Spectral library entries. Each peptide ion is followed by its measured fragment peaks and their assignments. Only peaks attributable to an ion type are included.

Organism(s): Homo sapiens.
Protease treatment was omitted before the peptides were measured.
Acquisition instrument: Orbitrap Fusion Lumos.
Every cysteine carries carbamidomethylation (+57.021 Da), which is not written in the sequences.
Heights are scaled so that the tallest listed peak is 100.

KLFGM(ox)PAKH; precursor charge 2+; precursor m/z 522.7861
110.071/15.79 immonium H
156.076/100.00 y1
242.186/17.66 b2
452.261/24.65 y4
513.781/13.06 p-H2O 2+
514.277/37.96 p-NH3 2+
529.311/13.91 b5-CH4SO
656.314/16.11 y6
697.403/15.51 b7-CH4SO
739.389/28.54 y7-CH4SO
803.386/87.93 y7
825.495/33.39 b8-CH4SO
852.471/19.17 y8-CH4SO
889.496/69.31 b8
916.470/34.78 y8
Confidence: very likely
Lower-ranked matches: KLFQQIMH (long shot)